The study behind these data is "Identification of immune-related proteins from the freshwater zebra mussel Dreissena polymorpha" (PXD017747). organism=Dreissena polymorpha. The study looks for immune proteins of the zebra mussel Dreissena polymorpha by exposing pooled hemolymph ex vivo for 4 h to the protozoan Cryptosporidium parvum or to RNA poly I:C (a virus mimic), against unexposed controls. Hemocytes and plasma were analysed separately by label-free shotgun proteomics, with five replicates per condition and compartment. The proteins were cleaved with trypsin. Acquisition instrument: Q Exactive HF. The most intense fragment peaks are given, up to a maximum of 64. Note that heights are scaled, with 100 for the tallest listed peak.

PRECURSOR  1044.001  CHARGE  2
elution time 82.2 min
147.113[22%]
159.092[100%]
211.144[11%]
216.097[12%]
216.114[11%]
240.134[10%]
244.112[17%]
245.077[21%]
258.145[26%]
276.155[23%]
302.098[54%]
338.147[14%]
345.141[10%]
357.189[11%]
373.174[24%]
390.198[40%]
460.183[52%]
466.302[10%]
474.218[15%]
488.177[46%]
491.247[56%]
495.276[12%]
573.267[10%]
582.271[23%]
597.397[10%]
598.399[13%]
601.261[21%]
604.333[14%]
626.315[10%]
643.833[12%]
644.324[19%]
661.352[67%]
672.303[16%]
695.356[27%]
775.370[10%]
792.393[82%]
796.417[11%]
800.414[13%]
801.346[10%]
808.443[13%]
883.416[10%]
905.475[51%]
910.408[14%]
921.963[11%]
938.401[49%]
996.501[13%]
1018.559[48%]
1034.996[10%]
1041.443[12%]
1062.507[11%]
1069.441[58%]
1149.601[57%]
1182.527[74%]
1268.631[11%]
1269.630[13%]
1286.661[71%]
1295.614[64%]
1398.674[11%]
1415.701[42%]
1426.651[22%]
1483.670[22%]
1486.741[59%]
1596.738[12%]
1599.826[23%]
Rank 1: DEGWLAEHMLIMGLTNEK
Chance of being right: 99%
PTMs: none
Calculated monoisotopic mass: 2085.9863 Da
Share of listed intensity explained: 87%
Bonds covered: 16 of 17
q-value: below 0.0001
Protein: phosphoenolpyruvate carboxykinase (GTP) (DPMN_174514, A0A9D4E6I1)
Residues: 277-294
Precursor neutral mass: 2085.987 Da
Residues the ladder does not order: D1-E2
Ion assignments: {"147.113": "y1", "159.092": "imm(W)", "216.097": "int TN", "245.077": "b2", "258.145": "y2-H2O", "276.155": "y2", "302.098": "b3", "338.147": "int AEH", "345.141": "int TNE", "357.189": "int GWL", "373.174": "y3-NH3", "390.198": "y3", "460.183": "a4", "474.218": "y4-NH3", "488.177": "b4", "491.247": "y4", "495.276": "int HMLI", "573.267": "a5", "601.261": "b5", "604.333": "y5", "643.833": "y11 2+", "644.324": "y6-NH3", "661.352": "y6", "672.303": "b6", "775.370": "y7-NH3", "792.393": "y7", "800.414": "y14 2+", "801.346": "b7", "905.475": "y8", "910.408": "a8", "921.963": "y16 2+", "938.401": "b8", "1018.559": "y9", "1034.996": "prec-H2O 2+", "1041.443": "a9", "1069.441": "b9", "1149.601": "y10", "1182.527": "b10", "1269.630": "y11-NH3", "1286.661": "y11", "1295.614": "b11", "1398.674": "y12-NH3", "1415.701": "y12", "1426.651": "b12", "1483.670": "b13", "1486.741": "y13", "1599.826": "y14"}